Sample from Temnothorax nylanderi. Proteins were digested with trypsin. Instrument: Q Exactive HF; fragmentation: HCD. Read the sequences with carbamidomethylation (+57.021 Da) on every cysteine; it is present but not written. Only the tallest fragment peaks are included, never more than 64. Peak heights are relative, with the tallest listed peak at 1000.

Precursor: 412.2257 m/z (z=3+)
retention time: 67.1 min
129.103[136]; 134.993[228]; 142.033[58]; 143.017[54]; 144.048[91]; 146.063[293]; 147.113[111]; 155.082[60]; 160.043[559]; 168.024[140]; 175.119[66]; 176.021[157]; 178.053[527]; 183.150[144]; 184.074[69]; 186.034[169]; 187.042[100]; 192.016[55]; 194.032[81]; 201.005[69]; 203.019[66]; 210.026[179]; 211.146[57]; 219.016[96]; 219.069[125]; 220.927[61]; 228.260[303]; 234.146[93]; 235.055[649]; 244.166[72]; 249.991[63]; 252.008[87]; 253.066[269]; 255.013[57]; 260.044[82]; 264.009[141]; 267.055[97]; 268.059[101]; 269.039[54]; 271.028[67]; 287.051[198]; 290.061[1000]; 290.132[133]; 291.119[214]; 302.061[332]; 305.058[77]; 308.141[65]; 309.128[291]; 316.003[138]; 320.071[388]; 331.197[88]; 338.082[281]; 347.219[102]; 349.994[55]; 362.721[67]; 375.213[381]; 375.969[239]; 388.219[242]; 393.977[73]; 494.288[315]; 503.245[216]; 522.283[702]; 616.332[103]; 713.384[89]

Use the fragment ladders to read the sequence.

Precursor neutral mass is 1233.655 Da (m/z 412.2257, charge state 3+).

Reading the y ions from the C-terminus, with water plus a proton (19.018) as the start:
y1 147.113: +128.095 = K
y2 234.146: +87.033 = S
y3 331.197: +97.051 = P
y4 388.219: +57.022 = G
y5 503.245: +115.026 = a gap consistent with D
y6 616.332: +113.087 = L/I
y7 713.384: +97.052 = P
The last y ion falls 521.28 short of MH+, which corresponds to a stretch that the mass alone does not identify

b series (read from the N-terminus; start 1.007, a proton):
b? 375.213: +374.206 = a stretch that the mass alone does not identify
b? 522.283: +147.070 = F

Putting the steps together: <374.206>FPL<115.026>GPSK. This is not a full sequence. Read L as L or I.

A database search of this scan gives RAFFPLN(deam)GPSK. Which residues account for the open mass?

RAF weighs 374.207, for the gap of 374.206.
N(deam) weighs 115.027, for the gap of 115.026.
Total: 1233.651 Da calculated, 1233.655 Da from the precursor.

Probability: 99%
Interpreted peaks: {"y1-H2O": 129.103, "y1": 147.113, "y2": 234.146, "y3": 331.197, "a3": 347.219, "b3": 375.213, "y4": 388.219, "a4": 494.288, "y5": 503.245, "b4": 522.283, "y6": 616.332, "y7": 713.384}